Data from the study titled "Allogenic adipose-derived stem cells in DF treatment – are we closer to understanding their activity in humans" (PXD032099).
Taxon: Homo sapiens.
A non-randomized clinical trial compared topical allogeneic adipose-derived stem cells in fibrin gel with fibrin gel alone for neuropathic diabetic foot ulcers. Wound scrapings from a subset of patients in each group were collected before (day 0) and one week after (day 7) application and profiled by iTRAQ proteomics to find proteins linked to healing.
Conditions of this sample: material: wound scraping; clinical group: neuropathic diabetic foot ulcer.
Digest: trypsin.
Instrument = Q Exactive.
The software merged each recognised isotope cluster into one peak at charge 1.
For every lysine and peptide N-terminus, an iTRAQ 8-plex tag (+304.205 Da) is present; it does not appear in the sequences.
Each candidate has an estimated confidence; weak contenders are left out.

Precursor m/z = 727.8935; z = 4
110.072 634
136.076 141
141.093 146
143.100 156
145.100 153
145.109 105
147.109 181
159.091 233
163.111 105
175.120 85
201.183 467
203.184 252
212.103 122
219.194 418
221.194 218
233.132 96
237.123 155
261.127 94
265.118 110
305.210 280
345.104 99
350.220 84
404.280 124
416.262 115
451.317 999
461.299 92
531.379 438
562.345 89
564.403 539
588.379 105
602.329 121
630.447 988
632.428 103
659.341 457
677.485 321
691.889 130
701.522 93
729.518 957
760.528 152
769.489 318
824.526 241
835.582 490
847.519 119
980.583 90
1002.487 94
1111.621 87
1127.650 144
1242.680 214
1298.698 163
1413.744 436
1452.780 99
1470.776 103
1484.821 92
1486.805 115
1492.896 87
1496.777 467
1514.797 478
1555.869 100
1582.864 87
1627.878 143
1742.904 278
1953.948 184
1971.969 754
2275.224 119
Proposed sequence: IITHPNFN(deam)GNTLDNDIM(ox)LIK
P(correct): 0.95
Also possible: IITHPNFNGN(deam)TLDNDIM(ox)LIK (0.05)
Too few site-determining ions to place the modification firmly.
Modifications: deamidation on N8 and oxidation on M17
Precursor mass error: -6.1 ppm
Explained intensity: 49%
Protein match: Trypsin (P00761)
Species: Sus scrofa
Observed mass: 2907.545 Da
Peak identities (best match): 451.317 -> y1 +K | 564.403 -> y2 +I | 677.485 -> y3 +L | 824.526 -> y4 +M(ox) | 531.379 -> b2 +II | 632.428 -> b3 +T | 769.489 -> b4 +H | 980.583 -> b6 +PN | 1127.650 -> b7 +F | 1242.680 -> b8 +N(deam) | 1413.744 -> b10 +GN | 1514.797 -> b11 +T | 1627.878 -> b12 +L | 1742.904 -> b13 +D | 1971.969 -> b15 +ND | 760.528 -> y4-CH4SO | 1496.777 -> b11-H2O | 1953.948 -> b15-H2O | 1486.805 -> a11 | 212.103 -> int. PN | 233.132 -> int. IM(ox)-CO | 261.127 -> int. IM(ox) | 345.104 -> int. DND | 110.072 -> immonium H | 305.210 -> intact tag